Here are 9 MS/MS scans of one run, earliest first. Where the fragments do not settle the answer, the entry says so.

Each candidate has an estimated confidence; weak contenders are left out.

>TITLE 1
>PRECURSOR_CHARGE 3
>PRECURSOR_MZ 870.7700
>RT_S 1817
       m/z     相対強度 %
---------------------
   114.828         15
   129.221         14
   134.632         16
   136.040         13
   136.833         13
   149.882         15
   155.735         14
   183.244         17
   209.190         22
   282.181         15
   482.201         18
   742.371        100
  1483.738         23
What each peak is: 282.181 [internal PLA], 742.371 [y15++], 1483.738 [y15]
Possible sequences:
1. ATASEQPLAQEPPASGGSPATTKEQR selected as M+1 (low)

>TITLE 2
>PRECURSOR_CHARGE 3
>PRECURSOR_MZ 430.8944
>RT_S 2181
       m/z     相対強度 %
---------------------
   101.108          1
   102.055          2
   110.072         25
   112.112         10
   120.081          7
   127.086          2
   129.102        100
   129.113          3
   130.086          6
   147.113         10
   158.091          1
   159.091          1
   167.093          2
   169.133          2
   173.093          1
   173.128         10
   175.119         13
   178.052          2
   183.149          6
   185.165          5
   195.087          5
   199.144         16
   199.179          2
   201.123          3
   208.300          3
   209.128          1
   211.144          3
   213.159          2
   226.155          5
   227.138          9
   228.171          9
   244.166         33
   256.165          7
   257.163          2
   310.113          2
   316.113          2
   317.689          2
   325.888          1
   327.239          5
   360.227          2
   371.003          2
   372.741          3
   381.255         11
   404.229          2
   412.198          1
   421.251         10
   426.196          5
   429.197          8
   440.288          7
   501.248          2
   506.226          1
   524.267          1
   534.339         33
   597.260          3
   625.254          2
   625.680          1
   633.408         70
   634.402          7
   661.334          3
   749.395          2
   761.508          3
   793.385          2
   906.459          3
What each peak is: 101.108 [immonium K], 110.072 [immonium H], 112.112 [a1], 129.102 [y1-H2O], 130.086 [y1-NH3], 147.113 [y1], 199.144 [a2], 209.128 [b2-H2O], 226.155 [y2-H2O], 227.138 [b2], 244.166 [y2], 310.113 [internal DGH], 317.689 [y6++], 426.196 [b8++], 429.197 [b4], 440.288 [y4], 524.267 [b10++], 749.395 [y7]
Possible sequences:
1. [Delta:H(2)C(2)]-ISSDLDGHPVPK (high)

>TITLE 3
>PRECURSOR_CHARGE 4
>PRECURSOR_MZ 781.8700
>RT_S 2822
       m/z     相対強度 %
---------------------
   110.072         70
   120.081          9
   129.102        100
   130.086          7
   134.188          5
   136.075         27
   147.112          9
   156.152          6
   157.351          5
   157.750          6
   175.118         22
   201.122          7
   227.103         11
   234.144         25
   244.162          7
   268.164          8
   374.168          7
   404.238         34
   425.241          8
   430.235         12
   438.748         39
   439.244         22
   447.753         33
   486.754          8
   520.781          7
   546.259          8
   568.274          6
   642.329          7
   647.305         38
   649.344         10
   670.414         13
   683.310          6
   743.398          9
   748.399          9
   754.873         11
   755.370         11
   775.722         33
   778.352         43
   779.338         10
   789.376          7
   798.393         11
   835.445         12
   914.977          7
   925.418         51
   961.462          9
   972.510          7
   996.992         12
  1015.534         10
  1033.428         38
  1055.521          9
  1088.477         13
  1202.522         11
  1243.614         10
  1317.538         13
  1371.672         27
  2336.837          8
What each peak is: 110.072 [immonium H], 120.081 [immonium F], 136.075 [immonium Y], 175.118 [y1], 201.122 [internal SI], 227.103 [internal PE], 374.168 [internal PEF], 404.238 [b7++], 438.748 [b8-H2O++], 439.244 [b8-NH3++], 447.753 [b8++], 520.781 [b9-NH3++], 546.259 [y4], 642.329 [b11++], 647.305 [y5], 670.414 [b6], 778.352 [y6], 925.418 [y7], 1033.428 [y16++], 1088.477 [y8], 1202.522 [y9], 1317.538 [y10]
Possible sequences:
1. KVESIIHSYPEFSC[Carbamidomethyl]KDNYFMTQNER selected as M+2 (very high)

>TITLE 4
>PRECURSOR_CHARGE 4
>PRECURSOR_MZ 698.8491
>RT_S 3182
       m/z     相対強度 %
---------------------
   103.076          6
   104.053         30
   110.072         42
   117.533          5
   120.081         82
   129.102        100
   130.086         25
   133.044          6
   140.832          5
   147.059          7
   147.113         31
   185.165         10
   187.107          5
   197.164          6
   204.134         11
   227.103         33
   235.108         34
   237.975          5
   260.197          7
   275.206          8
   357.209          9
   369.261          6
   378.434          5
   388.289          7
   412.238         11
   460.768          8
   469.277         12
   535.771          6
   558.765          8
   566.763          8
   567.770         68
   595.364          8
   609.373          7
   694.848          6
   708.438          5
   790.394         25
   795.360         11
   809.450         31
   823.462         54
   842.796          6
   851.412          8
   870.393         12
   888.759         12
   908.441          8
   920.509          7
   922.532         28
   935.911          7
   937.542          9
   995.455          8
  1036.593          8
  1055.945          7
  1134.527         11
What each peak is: 104.053 [immonium M], 110.072 [immonium H], 120.081 [immonium F], 129.102 [y1-H2O], 130.086 [y1-NH3], 133.044 [immonium C(cam)], 147.113 [y1], 185.165 [a2], 275.206 [y2], 369.261 [b3], 388.289 [y3], 412.238 [b7++], 609.373 [b5], 708.438 [b6], 790.394 [y13++], 823.462 [b7], 870.393 [y14++], 922.532 [b8], 935.911 [y15++]
Possible sequences:
1. LVRPE[Methyl]VDVMC[Carbamidomethyl]TAFHDNEETFLKK (very low)

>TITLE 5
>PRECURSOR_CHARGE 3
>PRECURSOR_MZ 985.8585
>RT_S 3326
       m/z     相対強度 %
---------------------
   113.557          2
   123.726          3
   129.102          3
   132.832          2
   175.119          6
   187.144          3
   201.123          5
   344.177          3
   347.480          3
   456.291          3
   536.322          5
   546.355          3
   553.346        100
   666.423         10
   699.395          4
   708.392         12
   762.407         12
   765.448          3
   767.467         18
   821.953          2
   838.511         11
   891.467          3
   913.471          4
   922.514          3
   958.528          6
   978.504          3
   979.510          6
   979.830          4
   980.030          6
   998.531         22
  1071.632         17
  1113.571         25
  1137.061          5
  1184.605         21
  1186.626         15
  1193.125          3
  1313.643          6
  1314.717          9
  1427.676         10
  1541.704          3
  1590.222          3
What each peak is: 175.119 [y1], 201.123 [b2], 344.177 [internal TLE], 456.291 [y4], 536.322 [b9++], 553.346 [y5], 699.395 [b12-H2O++], 708.392 [b12++], 762.407 [b6], 821.953 [b14++], 913.471 [b16-NH3++], 958.528 [b8], 979.510 [b17++], 979.830 [precursor-H2O+++], 998.531 [y9], 1071.632 [b9], 1113.571 [y10], 1184.605 [y11], 1186.626 [b10], 1193.125 [b21-H2O++], 1313.643 [y12], 1314.717 [b11], 1427.676 [y13]
Possible sequences:
1. VTLEYRPVIDKTLNEADC[Propionamide]ATVPPAIR (moderate)

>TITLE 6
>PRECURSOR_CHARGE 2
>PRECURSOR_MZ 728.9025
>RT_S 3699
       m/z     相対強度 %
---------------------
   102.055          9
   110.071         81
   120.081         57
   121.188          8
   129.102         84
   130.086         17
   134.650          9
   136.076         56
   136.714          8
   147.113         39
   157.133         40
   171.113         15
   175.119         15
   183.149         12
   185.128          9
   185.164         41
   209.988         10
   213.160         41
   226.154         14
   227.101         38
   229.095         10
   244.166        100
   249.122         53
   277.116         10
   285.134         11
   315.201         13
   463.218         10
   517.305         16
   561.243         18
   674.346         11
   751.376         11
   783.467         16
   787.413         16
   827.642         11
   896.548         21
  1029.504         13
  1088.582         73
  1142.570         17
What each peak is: 110.071 [immonium H], 120.081 [immonium F], 129.102 [y1-H2O], 130.086 [y1-NH3], 136.076 [immonium Y], 147.113 [y1], 157.133 [internal IA-CO], 185.128 [internal IA], 226.154 [y2-H2O], 244.166 [y2], 249.122 [a2], 277.116 [b2], 285.134 [internal FH], 315.201 [y3], 517.305 [y9++], 561.243 [b4], 783.467 [y7], 787.413 [b6], 896.548 [y8], 1029.504 [b8], 1142.570 [b9]
Possible sequences:
1. [Acetyl]-AYFHLLNQIAPK (moderate)

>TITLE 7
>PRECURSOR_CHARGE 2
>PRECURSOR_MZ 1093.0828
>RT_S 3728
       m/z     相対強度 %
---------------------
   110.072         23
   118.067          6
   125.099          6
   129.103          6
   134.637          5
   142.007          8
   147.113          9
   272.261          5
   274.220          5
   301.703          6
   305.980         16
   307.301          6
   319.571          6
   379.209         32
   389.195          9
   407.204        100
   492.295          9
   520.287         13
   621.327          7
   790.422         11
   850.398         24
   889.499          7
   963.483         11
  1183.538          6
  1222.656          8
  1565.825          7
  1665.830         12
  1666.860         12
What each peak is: 110.072 [immonium H], 129.103 [y1-H2O], 147.113 [y1], 379.209 [a4], 389.195 [b4-H2O], 407.204 [b4], 520.287 [b5], 621.327 [b6], 790.422 [y7], 850.398 [b9], 889.499 [y8], 963.483 [b10], 1222.656 [y11], 1665.830 [y16]
Possible sequences:
1. [Delta:H(2)C(2)]-VGSHITGGDIYGIVSENSLIK (low)

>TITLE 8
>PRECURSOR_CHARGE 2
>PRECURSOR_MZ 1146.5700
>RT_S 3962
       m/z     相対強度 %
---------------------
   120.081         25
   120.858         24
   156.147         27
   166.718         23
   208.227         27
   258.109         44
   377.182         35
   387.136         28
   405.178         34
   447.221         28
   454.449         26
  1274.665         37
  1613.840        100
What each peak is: 120.081 [immonium F], 258.109 [b3], 377.182 [a4], 387.136 [internal C[Carbamidomethyl]PE], 405.178 [b4], 447.221 [internal ADFL], 1274.665 [y11], 1613.840 [y14]
Possible sequences:
1. AADFLC[Carbamidomethyl]PELYTTAWAHVAVR selected as M+1 (low)

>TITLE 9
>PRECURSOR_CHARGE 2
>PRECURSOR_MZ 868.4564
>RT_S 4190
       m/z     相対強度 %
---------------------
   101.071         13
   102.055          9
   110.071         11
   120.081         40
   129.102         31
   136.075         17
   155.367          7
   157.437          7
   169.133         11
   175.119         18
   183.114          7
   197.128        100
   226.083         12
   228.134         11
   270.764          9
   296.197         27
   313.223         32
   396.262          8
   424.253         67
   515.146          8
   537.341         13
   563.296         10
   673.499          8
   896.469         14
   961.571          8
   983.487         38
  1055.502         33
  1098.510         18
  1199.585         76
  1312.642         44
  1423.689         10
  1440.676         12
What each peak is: 101.071 [immonium Q], 136.075 [immonium Y], 169.133 [a2], 175.119 [y1], 197.128 [b2], 228.134 [internal VQ], 296.197 [b3], 396.262 [a4], 424.253 [b4], 537.341 [b5], 563.296 [y5], 896.469 [y8], 983.487 [y9], 1098.510 [y10], 1199.585 [y11], 1312.642 [y12], 1423.689 [y13-NH3]
Possible sequences:
1. [Delta:H(2)C(2)]-IGVQLTDSAYVVASMR (high)

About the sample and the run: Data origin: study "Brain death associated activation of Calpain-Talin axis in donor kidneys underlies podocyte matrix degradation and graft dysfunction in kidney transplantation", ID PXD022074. organism=Homo sapiens. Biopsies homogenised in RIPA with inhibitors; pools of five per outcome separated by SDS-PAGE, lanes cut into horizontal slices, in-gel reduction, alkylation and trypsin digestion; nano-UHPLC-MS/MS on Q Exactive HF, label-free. Digestion of the proteins employed trypsin. MS/MS acquired on Q Exactive HF.